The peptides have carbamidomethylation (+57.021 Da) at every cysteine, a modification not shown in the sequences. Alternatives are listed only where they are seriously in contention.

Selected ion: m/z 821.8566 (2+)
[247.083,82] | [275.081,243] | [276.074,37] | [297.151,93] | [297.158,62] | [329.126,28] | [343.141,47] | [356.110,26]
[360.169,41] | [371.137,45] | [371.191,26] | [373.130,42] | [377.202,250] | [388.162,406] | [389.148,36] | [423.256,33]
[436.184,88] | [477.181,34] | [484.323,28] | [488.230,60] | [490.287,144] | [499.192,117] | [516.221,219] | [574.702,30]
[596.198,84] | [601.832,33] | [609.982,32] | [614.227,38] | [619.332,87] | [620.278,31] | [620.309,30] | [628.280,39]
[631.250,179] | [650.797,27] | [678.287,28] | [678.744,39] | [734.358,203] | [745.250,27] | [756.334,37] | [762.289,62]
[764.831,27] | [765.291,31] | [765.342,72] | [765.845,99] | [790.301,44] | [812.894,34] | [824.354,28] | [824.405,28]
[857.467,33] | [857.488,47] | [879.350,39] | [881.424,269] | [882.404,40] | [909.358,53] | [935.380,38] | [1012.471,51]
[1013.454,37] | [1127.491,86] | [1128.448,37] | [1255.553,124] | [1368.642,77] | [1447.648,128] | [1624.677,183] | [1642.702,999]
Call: NCLQDMFDEITEK (firm, 99%)
Molecular formula: C68H107N17O26S2; Monoisotopic mass: 1641.7015 Da; Precursor error: -1.7 ppm; Explained intensity: 67%; Protein: Dol-P-Man:Man(7)GlcNAc(2)-PP-Dol alpha-1,6-mannosyltransferase (ALG12, P53730); Species: Saccharomyces cerevisiae; Observed mass: 1641.699 Da; Order not shown by the fragments: T11-K13
Explained peaks: precursor 1642.702; b3 388.162; y7 881.424; y3 377.202; b2 275.081; b4 516.221; y6 734.358; b5 631.250; y4 490.287; y10 1255.553; b4-17 499.192; y5 619.332; y9 1127.491; a2 247.083; y11 1368.642; b6 762.289; a4 488.230; b7 909.358; y8 1012.471; b3-17 371.137; a3 360.169; y10^2+ 628.280; b5-17 614.227; y12^2+ 764.831

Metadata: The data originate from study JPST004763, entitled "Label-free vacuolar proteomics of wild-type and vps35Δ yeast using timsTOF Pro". The sample comes from Saccharomyces cerevisiae. The sample: strain: BY4741; material: isolated vacuoles; genotype: vps35 deletion; time: stationary phase. Digest: trypsin. The experiment used timsTOF Pro as its mass spectrometer.